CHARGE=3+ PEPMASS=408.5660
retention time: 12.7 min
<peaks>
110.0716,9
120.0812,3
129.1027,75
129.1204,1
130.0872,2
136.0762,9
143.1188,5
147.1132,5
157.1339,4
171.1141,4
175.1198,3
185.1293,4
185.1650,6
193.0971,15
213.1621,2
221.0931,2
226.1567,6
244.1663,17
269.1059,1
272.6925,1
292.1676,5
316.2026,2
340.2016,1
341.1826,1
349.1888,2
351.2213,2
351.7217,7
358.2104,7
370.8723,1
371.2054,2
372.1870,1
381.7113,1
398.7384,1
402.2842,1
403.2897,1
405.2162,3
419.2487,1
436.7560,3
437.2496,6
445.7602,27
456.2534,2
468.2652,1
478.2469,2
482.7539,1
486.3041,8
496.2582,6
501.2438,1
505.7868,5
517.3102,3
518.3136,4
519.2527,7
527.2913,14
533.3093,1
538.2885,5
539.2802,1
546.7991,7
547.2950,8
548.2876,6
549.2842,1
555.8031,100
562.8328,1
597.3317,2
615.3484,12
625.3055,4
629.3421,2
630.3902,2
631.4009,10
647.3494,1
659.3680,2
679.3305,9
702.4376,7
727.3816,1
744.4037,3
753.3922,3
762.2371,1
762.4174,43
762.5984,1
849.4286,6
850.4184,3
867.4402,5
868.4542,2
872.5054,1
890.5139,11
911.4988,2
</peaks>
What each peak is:
  555.8031 y9²⁺
  129.1027 y1-H2O
  762.4174 y6
  445.7602 y7²⁺
  244.1663 y2
  193.0971 internal GY-CO
  527.2913 y8²⁺
  615.3484 y5
  890.5139 y7
  136.0762 Imm-Y
  547.2950 y9-NH3²⁺
  486.3041 y4
  358.2104 y3
  546.7991 y9-H2O²⁺
  437.2496 y7-NH3²⁺
  226.1567 y2-H2O
  496.2582 internal GYKF
  143.1188 a2
  147.1132 y1
  292.1676 internal YK
  171.1141 b2
  744.4037 y6-H2O
  436.7560 y7-H2O²⁺
  120.0812 Imm-F
  405.2162 internal KFE
  221.0931 internal GY
  597.3317 y5-H2O
  130.0872 y1-NH3
  349.1888 internal GYK
  341.1826 y3-NH3
  381.7113 y6²⁺
  533.3093 internal KFEK
  372.1870 internal EKN
  340.2016 y3-H2O
  370.8723 y9³⁺
  872.5054 y7-H2O
Possible sequences:
#1 LGYKFEKNPK, secure, 99%
Chemical formula: C58H90N14O15
Error: +4.2 ppm
Protein: 2-oxoglutarate ferredoxin oxidoreductase subunit gamma (SAMN02745219_02102, A0A1M6HU81)
Measured neutral mass: 1222.676 Da
Order not shown by the fragments: none

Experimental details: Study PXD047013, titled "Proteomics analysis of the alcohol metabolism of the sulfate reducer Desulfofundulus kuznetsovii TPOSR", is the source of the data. The sample under study is from Desulfofundulus sp. TPOSR. Experimental condition: strain: TPOSR (DSM 110707); genome: GCF_011393055.1; material: cells; treatment: lactate (20 mM) as electron donor; time: mid-exponential phase. The peptides come from proteins digested with trypsin. Fragmentation by HCD; spectra measured on Orbitrap Exploris 480.